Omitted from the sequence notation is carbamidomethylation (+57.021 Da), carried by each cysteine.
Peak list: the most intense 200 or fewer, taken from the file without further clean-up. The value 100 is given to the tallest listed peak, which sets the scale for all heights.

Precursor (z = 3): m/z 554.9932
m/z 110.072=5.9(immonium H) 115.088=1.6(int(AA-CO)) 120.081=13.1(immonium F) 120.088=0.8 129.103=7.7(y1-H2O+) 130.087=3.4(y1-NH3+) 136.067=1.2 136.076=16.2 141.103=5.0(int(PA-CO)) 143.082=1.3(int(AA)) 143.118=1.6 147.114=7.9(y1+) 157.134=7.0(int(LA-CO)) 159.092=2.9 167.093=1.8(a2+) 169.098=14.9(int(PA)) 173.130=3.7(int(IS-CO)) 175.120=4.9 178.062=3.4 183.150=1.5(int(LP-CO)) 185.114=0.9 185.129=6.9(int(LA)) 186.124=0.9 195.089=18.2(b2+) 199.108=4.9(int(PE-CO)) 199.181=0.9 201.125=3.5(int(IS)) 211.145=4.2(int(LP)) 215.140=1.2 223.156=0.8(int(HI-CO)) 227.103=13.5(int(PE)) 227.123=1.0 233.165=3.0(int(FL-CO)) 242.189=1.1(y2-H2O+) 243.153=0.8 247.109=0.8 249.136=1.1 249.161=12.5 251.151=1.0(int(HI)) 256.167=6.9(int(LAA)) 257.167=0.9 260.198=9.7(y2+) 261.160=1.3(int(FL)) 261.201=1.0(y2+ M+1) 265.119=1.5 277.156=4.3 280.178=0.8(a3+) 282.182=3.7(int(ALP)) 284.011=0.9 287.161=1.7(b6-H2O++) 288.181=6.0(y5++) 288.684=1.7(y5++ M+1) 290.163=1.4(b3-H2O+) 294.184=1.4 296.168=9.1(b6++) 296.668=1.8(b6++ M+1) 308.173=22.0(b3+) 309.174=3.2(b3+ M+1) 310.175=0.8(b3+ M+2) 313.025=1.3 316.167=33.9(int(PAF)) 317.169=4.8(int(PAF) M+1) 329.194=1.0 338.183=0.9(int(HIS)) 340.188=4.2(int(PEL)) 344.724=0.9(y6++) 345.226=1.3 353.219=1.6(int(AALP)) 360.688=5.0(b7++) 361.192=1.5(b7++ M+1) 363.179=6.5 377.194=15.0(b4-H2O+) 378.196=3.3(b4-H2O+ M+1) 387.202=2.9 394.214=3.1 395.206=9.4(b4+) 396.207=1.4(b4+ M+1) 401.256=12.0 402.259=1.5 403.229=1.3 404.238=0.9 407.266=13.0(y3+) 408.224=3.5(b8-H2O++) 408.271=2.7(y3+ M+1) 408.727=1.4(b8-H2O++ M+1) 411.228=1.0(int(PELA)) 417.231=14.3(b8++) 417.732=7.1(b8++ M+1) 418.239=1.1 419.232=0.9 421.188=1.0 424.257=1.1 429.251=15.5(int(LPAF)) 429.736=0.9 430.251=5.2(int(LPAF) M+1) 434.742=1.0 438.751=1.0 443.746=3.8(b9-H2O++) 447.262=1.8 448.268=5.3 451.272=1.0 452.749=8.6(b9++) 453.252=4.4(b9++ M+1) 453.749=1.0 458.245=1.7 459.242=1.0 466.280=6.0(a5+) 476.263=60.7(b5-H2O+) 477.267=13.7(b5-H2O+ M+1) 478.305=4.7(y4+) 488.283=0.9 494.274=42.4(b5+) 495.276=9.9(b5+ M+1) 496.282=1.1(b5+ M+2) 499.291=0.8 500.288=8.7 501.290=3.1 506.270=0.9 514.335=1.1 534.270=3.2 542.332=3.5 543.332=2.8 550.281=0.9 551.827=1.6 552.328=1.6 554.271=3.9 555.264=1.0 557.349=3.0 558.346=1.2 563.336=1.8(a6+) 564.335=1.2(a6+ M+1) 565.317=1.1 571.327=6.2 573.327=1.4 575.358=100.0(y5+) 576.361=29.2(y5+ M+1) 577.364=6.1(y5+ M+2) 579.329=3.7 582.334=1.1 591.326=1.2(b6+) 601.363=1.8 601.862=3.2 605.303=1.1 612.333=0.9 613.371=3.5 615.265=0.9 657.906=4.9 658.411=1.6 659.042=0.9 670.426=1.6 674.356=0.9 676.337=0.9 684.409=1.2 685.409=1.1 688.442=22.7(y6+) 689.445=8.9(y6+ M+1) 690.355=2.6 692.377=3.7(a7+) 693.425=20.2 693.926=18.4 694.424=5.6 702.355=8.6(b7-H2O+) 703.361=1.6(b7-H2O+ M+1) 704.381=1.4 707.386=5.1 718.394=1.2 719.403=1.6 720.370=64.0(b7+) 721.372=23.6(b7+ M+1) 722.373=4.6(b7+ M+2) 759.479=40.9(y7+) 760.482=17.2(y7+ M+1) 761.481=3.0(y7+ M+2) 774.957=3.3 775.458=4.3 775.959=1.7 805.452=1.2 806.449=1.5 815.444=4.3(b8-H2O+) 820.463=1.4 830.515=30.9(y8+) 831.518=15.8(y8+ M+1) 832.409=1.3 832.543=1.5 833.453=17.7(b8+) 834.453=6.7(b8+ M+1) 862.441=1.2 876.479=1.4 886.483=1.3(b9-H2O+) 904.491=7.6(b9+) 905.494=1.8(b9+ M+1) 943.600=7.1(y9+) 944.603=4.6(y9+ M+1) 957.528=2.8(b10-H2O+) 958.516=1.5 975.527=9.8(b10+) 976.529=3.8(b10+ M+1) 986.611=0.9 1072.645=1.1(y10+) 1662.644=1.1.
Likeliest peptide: GHISVPELAALPAFLK, probability 99%
Calculated mass: 1661.9505 Da | Matched intensity: 78% | Source protein: Amphoterin-induced protein 3 (AMIGO3, Q86WK7) | Position in protein: 196-211 | Measured neutral mass: 1661.958 Da | Stretches of unproven order: G1-H2

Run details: The sample was taken from Homo sapiens. Ions fragmented via HCD.